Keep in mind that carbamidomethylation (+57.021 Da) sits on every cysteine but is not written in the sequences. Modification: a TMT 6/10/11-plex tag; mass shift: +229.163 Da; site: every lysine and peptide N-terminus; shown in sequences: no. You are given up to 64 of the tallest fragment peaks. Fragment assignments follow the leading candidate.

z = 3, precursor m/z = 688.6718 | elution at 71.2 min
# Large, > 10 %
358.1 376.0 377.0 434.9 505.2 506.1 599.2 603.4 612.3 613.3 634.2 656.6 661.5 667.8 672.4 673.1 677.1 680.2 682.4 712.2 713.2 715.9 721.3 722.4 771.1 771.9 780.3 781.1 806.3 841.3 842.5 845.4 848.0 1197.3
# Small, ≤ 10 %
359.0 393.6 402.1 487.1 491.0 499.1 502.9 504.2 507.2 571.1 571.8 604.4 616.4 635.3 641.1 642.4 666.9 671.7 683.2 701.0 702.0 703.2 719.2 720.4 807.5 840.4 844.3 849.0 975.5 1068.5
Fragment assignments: 358.1 = b1, 359.0 = b1+i, 376.0 = y1, 377.0 = y1+i, 487.1 = y2-H2O, 499.1 = y6^2, 505.2 = y2, 506.1 = y2+i, 612.3 = y8^2, 634.2 = y3, 635.3 = y3+i, 641.1 = b3, 667.8 = y9-H2O^2, 672.4 = b9^2, 677.1 = y9^2, 712.2 = y10^2 or b4, 715.9 = b10^2, 721.3 = y4, 780.3 = b11^2, 841.3 = b5
Likeliest peptide: QPWAEPEEM(ox)SEEK
Chance of being right: 0.99
Monoisotopic mass: 2062.9923 Da
Precursor error: +0.6 ppm
Matched intensity: 51%
Bonds covered: 9 of 12
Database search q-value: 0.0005
Stretches of unproven order: P2-W3, P6-E7, E8-M9

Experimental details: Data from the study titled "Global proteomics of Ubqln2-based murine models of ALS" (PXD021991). The study's record names Homo sapiens and Mus musculus. Sample details: material: hippocampus; tmt channels: Ubqln2 knockout and wild type littermates mixed; method: TMT10-plex SPS-MS3, Orbitrap Fusion; fraction: 8. For digestion, trypsin was used. Spectra were acquired by CID fragmentation. Low-resolution MS/MS; allow 0.5 m/z on fragment masses.